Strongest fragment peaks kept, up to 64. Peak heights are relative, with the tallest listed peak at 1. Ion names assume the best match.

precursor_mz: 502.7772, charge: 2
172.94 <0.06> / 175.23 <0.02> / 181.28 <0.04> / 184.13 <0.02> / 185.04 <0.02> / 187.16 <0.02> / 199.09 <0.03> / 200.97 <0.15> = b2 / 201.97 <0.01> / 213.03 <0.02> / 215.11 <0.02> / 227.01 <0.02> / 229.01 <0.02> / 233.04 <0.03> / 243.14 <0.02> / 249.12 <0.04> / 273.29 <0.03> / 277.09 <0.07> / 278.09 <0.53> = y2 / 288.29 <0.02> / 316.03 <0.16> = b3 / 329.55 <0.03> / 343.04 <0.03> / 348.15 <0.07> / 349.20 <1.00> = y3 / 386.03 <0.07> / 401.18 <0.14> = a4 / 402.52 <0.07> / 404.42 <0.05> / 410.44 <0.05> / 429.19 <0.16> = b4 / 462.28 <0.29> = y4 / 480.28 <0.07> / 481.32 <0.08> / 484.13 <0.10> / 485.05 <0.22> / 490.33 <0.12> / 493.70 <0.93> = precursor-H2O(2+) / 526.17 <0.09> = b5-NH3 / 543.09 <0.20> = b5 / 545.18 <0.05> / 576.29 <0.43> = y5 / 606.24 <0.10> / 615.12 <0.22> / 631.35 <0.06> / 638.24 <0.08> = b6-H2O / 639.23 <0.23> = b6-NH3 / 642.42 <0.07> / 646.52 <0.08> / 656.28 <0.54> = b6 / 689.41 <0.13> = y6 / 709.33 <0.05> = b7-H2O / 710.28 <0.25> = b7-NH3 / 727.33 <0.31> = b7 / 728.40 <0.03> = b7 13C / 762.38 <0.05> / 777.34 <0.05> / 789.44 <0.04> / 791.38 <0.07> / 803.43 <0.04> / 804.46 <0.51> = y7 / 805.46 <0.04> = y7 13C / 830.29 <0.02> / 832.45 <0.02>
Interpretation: AEDLNIAPR[Label:13C(6)] (very high, 99%)
Backbone bonds with an ion: 6 of 8 | From protein: 2-aminoethanethiol dioxygenase (ADO, Q96SZ5) | Organism: Homo sapiens | Observed mass: 1003.540 Da

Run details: Sample from Homo sapiens. Digestion enzyme: trypsin. Which instrument? LTQ Orbitrap Elite. Low-resolution MS/MS; allow 0.5 m/z on fragment masses.